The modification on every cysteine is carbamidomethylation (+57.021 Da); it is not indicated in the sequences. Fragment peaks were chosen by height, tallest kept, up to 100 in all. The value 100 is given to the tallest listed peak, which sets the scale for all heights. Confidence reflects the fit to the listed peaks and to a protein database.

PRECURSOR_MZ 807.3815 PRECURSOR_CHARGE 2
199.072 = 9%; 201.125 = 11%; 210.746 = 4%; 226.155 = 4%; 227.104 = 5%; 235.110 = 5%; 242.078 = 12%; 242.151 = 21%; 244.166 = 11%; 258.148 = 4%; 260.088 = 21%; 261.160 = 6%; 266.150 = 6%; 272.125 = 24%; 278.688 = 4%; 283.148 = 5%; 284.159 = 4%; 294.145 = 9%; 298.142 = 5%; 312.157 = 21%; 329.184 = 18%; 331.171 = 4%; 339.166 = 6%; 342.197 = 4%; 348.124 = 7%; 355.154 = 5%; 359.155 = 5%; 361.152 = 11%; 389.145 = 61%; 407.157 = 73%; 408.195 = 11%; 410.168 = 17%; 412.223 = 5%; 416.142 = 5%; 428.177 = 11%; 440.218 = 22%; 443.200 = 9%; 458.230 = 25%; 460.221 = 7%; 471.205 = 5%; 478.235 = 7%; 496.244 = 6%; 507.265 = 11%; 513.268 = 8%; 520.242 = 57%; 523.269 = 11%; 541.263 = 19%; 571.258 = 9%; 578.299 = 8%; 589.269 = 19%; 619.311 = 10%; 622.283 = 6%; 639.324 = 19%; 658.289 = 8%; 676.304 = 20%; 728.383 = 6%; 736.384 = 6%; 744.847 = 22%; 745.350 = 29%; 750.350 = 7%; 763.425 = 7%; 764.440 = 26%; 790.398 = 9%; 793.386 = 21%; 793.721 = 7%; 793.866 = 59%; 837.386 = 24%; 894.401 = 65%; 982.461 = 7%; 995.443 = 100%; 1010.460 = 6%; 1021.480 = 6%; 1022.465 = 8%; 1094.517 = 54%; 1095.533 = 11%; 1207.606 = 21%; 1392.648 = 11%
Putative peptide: [+43.0058]-ESFLVTGSQDCTVK [0.99]
PTMs: carbamylation on the N-terminus | Chemical formula: C67H108N18O26S | Taxon: Homo sapiens | Residues whose order the peaks leave open: E1-S2, C11-K14
Fragment annotation:
- int. VT, 201.13
- int. SF, 235.11
- b2-H2O, 242.08
- int. VTG, 258.15
- b2, 260.09
- int. FL, 261.16
- int. CTV, 361.15
- b3-H2O, 389.15
- b3, 407.16
- y4, 507.27
- b4, 520.24
- b5, 619.31
- y5, 622.28
- y6, 750.35
- y7, 837.39
- y8, 894.40
- y9, 995.44
- y10, 1094.52
- y11, 1207.61

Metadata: Biological source: Homo sapiens. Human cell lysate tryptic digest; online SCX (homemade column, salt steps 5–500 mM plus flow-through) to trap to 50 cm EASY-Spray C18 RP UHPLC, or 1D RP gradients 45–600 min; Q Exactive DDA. Experimental condition: run type: fraction series; material: cell lysate tryptic digest; method: 2D SCX-RP UHPLC-MS/MS, long gradients; fraction: SCX flow-through. The proteins underwent trypsin digestion. Fragmentation method: HCD.